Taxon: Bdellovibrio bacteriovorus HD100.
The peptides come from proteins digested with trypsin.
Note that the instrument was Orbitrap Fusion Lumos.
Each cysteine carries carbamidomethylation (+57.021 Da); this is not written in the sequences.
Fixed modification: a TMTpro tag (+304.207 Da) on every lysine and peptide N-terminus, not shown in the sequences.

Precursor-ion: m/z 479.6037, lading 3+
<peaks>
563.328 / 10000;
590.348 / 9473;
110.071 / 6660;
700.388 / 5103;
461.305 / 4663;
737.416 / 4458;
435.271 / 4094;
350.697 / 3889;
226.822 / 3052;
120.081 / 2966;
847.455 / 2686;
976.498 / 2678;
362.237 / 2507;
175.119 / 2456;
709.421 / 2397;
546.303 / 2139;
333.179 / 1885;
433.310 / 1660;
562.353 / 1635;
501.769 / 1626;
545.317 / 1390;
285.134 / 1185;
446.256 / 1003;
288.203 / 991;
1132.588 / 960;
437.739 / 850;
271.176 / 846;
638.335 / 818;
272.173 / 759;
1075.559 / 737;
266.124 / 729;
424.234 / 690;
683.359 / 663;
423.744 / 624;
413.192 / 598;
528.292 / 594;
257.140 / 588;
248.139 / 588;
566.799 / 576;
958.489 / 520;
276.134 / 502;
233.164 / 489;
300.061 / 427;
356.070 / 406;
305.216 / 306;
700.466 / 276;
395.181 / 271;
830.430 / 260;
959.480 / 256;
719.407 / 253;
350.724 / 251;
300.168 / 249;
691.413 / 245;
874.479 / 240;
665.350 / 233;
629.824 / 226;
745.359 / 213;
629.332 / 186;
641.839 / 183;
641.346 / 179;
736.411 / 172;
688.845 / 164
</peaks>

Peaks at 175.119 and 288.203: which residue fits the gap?
Subtraction gives 113.084, which matches the residue mass of leucine or isoleucine (L/I) (113.084).

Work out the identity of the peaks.
110.071 -> immonium H, 120.081 -> immonium F, 175.119 -> y1, 248.139 -> QF-CO internal, 257.140 -> FH-CO internal, 266.124 -> HQ internal, 271.176 -> y2-NH3, 276.134 -> QF internal, 285.134 -> FH internal, 288.203 -> y2, 305.216 -> tag ion, 350.697 -> y5++, 362.237 -> b1, 413.192 -> FHQ internal, 424.234 -> y6++, 433.310 -> a2, 435.271 -> y3, 437.739 -> b5++, 461.305 -> b2, 501.769 -> b6++, 545.317 -> y4-H2O, 546.303 -> y4-NH3, 562.353 -> a3, 563.328 -> y4, 590.348 -> b3, 683.359 -> y5-NH3, 700.388 -> y5, 709.421 -> a4, 719.407 -> b4-H2O, 737.416 -> b4, 830.430 -> y6-NH3, 847.455 -> y6, 874.479 -> b5, 958.489 -> y7-H2O, 959.480 -> y7-NH3, 976.498 -> y7, 1075.559 -> y8

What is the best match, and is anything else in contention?
* GVEFHQFIR, 99%

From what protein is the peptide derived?
Phosphatidate phosphatase APP1 catalytic domain-containing protein (Bd1959, Q6MLP8), residues 153 to 161.